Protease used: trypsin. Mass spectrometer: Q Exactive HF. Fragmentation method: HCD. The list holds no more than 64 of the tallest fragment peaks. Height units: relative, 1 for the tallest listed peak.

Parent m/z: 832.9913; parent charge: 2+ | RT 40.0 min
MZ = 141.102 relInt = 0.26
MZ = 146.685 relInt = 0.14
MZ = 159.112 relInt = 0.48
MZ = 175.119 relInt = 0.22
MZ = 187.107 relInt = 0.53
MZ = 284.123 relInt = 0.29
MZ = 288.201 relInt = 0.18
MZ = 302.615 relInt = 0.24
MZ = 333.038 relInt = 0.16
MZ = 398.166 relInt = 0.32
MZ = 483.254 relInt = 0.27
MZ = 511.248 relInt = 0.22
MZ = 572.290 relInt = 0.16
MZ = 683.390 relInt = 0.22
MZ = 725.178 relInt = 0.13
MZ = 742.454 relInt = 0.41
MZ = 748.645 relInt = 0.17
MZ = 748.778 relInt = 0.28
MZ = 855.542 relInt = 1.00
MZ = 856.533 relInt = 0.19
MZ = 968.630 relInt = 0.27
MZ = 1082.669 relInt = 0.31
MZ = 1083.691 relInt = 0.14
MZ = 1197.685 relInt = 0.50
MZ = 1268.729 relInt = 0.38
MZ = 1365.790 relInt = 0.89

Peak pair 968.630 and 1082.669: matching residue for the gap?
That is a gap of 114.039, so it matches asparagine (N) (residue mass 114.043).

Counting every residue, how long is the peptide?
Number of residues: 15.

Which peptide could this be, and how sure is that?
SVLPADNIINNILIR
Estimated confidence: 0.99

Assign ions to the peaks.
a2 159.112; y1 175.119; b2 187.107; int PAD 284.123; y2 288.201; int PADN 398.166; int PADNI 511.248; y12^2+ 683.390; y6 742.454; y7 855.542; y8 968.630; y9 1082.669; y10 1197.685; y11 1268.729; y12 1365.790

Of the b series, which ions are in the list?
b2.

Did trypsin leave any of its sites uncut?
The peptide contains none.